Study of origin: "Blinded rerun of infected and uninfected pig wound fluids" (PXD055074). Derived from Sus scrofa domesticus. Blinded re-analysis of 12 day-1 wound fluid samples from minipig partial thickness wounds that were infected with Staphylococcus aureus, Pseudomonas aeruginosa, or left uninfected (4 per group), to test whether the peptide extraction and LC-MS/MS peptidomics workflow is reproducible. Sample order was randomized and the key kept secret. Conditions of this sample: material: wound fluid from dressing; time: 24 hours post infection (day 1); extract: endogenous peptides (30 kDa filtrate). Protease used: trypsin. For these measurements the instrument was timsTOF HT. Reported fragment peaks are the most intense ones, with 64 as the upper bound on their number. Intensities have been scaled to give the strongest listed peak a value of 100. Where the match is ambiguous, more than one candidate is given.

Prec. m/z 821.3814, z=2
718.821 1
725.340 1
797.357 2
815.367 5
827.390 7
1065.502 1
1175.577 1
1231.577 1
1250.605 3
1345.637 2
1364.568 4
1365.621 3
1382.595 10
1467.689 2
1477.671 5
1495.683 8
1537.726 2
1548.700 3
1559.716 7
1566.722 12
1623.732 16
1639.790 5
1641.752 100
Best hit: EFDGKTHPGGPGSDLAG (90%)
Modifications: none
Monoisotopic mass: 1640.7431 Da
Intensity explained: 83%
Backbone bonds with an ion: 7 of 16
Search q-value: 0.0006
Precursor neutral mass: 1640.748 Da
Ions assigned:
718.821 1 unknown
725.340 1 unknown
797.357 2 b7-H2O
815.367 5 b7
827.390 7 y10
1065.502 1 y12
1175.577 1 y13-H2O
1231.577 1 unknown
1250.605 3 y14
1345.637 2 unknown
1364.568 4 b14-H2O
1365.621 3 y15
1382.595 10 b14
1467.689 2 a15
1477.671 5 b15-H2O
1495.683 8 b15
1537.726 2 unknown
1548.700 3 b16-H2O
1559.716 7 unknown
1566.722 12 b16
1623.732 16 unknown
1639.790 5 unknown
1641.752 100 prec